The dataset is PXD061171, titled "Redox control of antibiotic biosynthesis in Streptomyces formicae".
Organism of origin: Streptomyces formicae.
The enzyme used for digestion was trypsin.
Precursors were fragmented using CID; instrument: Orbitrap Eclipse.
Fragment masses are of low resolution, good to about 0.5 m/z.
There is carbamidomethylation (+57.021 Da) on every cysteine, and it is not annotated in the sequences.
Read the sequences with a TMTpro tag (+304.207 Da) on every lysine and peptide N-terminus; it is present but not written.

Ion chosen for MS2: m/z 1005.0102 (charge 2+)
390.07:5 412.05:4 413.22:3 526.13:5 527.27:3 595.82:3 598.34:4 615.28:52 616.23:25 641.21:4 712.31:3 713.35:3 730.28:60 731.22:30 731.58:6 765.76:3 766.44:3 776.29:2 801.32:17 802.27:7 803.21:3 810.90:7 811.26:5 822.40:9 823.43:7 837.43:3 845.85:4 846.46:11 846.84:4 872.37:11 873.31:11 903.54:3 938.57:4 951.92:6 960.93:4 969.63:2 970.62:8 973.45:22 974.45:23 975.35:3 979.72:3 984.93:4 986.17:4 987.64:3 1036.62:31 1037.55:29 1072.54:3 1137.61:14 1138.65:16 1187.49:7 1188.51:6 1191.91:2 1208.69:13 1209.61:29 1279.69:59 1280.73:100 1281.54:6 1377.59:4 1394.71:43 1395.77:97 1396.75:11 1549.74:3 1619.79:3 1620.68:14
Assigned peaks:
* 730.28 = y9
* 1279.69 = b9
* 615.28 = y8
* 1394.71 = b10
* 1036.62 = b6
* 731.22 = y9 isotope
* 616.23 = y8 isotope
* 973.45 = y12
* 801.32 = y10
* 1137.61 = b7
* 1208.69 = b8
* 872.37 = y11
* 822.40 = b4
* 802.27 = y10 isotope
* 1187.49 = y14
* 1188.51 = y14 isotope
* 390.07 = y5
* 1619.79 = b13
* 1072.54 = y13
* 712.31 = y9-H2O
ID: YQLLDVTAADPGAAGGDA
Posterior probability: 0.90
Close rivals: none found
Modified residues: only the fixed ones
Formula: C81[13C]7H138N20[15N]2O31
Monoisotopic mass: 2008.0074 Da
Error: -0.8 ppm
Backbone bonds with an ion: 8 of 17
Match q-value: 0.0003
Observed mass: 2008.006 Da